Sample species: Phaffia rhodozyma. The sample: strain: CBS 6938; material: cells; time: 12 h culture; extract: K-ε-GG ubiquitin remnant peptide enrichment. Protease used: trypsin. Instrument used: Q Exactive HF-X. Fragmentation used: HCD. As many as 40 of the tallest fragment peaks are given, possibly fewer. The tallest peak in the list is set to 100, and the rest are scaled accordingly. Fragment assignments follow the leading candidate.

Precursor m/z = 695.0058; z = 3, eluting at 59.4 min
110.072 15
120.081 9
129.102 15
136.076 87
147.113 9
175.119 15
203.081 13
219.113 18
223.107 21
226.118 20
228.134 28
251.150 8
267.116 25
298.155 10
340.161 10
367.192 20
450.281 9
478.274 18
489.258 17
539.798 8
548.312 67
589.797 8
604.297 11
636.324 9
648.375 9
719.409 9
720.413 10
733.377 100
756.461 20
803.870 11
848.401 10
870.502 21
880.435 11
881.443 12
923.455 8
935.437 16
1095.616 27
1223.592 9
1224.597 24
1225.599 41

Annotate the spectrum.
{"175.119": "y1 +R", "489.258": "y3 +WQ", "636.324": "y4 +F", "733.377": "y5 +P", "367.192": "y5++", "848.401": "y6 +D", "935.437": "y7 +S", "228.134": "b2 +VQ", "478.274": "b4 +IH", "450.281": "a4", "110.072": "immonium H", "120.081": "immonium F"}

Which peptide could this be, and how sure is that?
* VQIHPDTDK[+114.0429]SDPFWQR | 99%

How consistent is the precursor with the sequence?
Calculation gives m/z 695.0046, hence an error of +1.8 ppm.

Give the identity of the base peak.
m/z 733.377 is identified as y5, representing the last 5 residues (PFWQR), charge 1+.